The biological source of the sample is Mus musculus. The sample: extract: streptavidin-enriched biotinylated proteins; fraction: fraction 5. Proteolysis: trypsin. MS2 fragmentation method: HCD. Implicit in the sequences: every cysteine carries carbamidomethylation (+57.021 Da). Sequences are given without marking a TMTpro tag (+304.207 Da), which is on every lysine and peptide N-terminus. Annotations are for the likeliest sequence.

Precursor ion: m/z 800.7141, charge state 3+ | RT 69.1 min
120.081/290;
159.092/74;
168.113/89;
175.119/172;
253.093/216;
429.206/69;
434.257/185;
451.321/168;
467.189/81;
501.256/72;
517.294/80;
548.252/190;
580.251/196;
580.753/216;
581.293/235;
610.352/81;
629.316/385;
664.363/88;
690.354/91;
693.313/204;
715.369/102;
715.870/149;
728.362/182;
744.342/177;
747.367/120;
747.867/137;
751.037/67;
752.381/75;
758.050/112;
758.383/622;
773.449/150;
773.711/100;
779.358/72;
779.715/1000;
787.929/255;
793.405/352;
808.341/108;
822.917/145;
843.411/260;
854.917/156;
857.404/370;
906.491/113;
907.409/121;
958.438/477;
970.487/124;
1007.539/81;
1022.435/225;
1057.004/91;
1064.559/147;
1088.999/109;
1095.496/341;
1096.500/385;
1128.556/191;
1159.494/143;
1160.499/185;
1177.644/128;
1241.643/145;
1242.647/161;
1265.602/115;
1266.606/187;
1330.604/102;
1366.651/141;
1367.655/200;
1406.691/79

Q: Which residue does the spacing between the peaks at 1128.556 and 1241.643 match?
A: The spacing of 113.087 matches leucine or isoleucine (L/I), whose residue mass is 113.084.

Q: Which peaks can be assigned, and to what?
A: imm. F = 120.081 | imm. W = 159.092 | y1 = 175.119 | b1 = 434.257 | int. HDVD = 467.189 | y4-64 = 501.256 | b2-64 = 517.294 | y9-64(2+) = 548.252 | y9(2+) = 580.251 | y9(2+)+i = 580.753 | b2 = 581.293 | y5-64 = 629.316 | b3-64 = 664.363 | y5 = 693.313 | b3 = 728.362 | y6-64 = 744.342 | b10(2+) = 747.367 | b10(2+)+i = 747.867 | b4-64 = 793.405 | y6 = 808.341 | y7-64 = 843.411 | b4 = 857.404 | b5-64 = 906.491 | y7 = 907.409 | y8-64 = 958.438 | b5 = 970.487 | b6-64 = 1007.539 | y8 = 1022.435 | b7-64 = 1064.559 | y9-64 = 1095.496 | y9-64+i = 1096.500 | b7 = 1128.556 | y9 = 1159.494 | y9+i = 1160.499 | b8-64 = 1177.644 | b8 = 1241.643 | b8+i = 1242.647 | y11-64 = 1265.602 | y12-64 = 1366.651 | y12-64+i = 1367.655

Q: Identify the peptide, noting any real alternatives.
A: EM(ox)FEITGLHDVDQGWM(ox)R, probability 99%

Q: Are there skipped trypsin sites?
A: None present.

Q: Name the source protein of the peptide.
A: Chitinase domain-containing protein 1 (Chid1, Q922Q9), residues 119 to 135.

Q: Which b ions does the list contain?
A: b1, b2, b3, b4, b5, b7, b8 and b10.

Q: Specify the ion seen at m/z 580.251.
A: Assignment for m/z 580.251: y9(2+), i.e. the last 9 residues (HDVDQGWMR), charge 2+.